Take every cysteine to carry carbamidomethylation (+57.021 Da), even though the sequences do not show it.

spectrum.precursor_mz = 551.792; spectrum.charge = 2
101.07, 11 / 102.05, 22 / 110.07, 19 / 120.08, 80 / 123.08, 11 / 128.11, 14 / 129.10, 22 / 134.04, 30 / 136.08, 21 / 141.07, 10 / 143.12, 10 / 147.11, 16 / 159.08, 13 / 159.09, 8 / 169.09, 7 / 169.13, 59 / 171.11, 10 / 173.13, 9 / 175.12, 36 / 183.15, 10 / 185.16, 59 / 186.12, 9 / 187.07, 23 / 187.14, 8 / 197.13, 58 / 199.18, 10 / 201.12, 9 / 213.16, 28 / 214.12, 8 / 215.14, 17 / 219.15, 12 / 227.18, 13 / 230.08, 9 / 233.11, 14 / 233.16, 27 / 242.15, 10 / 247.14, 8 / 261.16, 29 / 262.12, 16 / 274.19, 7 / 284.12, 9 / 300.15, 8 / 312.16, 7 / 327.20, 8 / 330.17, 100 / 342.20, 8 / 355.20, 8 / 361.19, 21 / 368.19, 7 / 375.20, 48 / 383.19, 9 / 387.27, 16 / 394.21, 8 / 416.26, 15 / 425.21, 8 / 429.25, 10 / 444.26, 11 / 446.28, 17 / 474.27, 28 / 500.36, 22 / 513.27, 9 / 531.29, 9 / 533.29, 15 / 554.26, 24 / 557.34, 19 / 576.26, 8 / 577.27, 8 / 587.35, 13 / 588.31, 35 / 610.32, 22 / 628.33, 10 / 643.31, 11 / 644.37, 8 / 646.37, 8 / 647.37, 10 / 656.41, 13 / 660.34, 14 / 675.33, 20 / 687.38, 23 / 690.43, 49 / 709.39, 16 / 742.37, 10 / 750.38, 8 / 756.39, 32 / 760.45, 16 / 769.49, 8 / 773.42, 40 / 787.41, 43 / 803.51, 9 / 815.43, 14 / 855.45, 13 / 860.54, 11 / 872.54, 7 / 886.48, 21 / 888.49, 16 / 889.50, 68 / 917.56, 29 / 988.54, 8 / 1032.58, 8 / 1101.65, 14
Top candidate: IFNVLGEPVD
How sure: confident, 99%
Formula: C51H79N11O16
Monoisotopic mass: 1101.5706 Da
Intensity explained: 29%
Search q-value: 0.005
Cleavage: one end was not made by the enzyme
Peaks accounted for: [(134.04, "y1"), (233.11, "y2"), (330.17, "y3"), (261.16, "b2"), (375.20, "b3"), (474.27, "b4"), (587.35, "b5"), (644.37, "b6"), (773.42, "b7"), (312.16, "y3-H2O"), (756.39, "b7-NH3"), (233.16, "a2"), (446.28, "a4"), (284.12, "int(GEP)"), (300.15, "int(LGE)"), (327.20, "int(NVL)"), (361.19, "int(FNV)"), (383.19, "int(GEPV)"), (102.05, "imm E"), (120.08, "imm F")]

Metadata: Source organism: Nicotiana benthamiana. Sample conditions: material: leaf nuclear fractions and isolated Cajal bodies; extract: fluorescence-activated sorted nuclei and particles, crosslink reversed; method: label-free, Orbitrap Exploris 480, top20 HCD; pooled peak list. The digest was prepared with trypsin. Multiply charged fragments may be listed at their singly charged m/z, since the data were charge-deconvoluted.